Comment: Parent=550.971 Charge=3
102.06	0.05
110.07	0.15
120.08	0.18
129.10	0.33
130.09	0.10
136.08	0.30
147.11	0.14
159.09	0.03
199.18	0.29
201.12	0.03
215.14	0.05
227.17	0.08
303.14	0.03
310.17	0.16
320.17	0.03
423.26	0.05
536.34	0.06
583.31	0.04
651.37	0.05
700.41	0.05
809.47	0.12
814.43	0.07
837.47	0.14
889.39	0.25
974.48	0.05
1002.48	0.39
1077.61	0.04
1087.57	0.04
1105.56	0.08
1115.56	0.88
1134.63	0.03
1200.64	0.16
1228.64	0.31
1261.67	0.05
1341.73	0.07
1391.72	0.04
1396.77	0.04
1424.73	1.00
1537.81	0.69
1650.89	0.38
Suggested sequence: LLYRPGHYDILYK 99%
Modified residues: none; Formula: C80H119N19O19; Matched intensity: 79%; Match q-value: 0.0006; Protein match: Ubiquitin thioesterase OTUB1 (Otub1, Q7TQI3); Position in protein: 259-271; Protein's organism: Mus musculus; Stretches of unproven order: P5-G6
Assigned peaks: 147.11 (y1) | 310.17 (y2) | 423.26 (y3) | 536.34 (y4) | 651.37 (y5) | 814.43 (y6) | 1105.56 (y9) | 1261.67 (y10) | 1424.73 (y11) | 1537.81 (y12) | 227.17 (b2) | 700.41 (b6) | 837.47 (b7) | 1115.56 (b9) | 1228.64 (b10) | 1341.73 (b11) | 129.10 (y1-H2O) | 130.09 (y1-NH3) | 199.18 (a2) | 809.47 (a7) | 1650.89 (parent) | 320.17 (int. YR) | 110.07 (immonium H) | 136.08 (immonium Y)

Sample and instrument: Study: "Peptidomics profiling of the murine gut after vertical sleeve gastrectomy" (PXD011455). The biological source of the sample is Mus musculus. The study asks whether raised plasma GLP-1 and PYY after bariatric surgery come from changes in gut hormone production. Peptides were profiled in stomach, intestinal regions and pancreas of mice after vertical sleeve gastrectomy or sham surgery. Sample conditions: extract: 80% acetonitrile supernatant, HLB solid phase extraction, reduced and alkylated peptides. The analysis was done without digesting the sample with a protease. Acquisition instrument: Q Exactive.